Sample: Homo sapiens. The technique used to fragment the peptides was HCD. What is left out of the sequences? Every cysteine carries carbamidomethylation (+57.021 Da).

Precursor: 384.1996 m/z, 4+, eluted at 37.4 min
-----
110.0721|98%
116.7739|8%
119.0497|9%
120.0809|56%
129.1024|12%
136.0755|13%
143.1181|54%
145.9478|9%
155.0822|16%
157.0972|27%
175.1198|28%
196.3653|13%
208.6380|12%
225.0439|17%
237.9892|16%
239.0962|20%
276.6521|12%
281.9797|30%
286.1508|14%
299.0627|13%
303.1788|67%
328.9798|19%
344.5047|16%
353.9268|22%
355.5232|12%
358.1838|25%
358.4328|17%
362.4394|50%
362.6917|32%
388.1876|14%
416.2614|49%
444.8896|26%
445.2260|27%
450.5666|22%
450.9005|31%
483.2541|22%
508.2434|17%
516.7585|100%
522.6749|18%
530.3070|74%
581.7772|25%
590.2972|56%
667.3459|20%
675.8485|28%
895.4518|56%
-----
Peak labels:
175.1198 y1
303.1788 y2
416.2614 y3
208.6380 y3^2
530.3070 y4
895.4518 y7
516.7585 y8^2
590.2972 y9^2
450.5666 y11^3
362.4394 y12^4
286.1508 y2-17
508.2434 y8-17^2
581.7772 y9-17^2
157.0972 a2
155.0822 internal-PG
110.0721 imm. H
120.0809 imm. F
362.6917 y12^4 iso1
450.9005 y11^3 iso1
Interpretation: SPGLFHNNHNLQR 99%
Modifications: none
Calculated monoisotopic mass: 1532.7597 Da
Matched intensity: 63%
Backbone bonds with an ion: 9 of 12
Protein: Leucine-rich repeat-containing protein 15 (LRRC15, Q8TF66)
Position in protein: 237-249
Protein's organism: Homo sapiens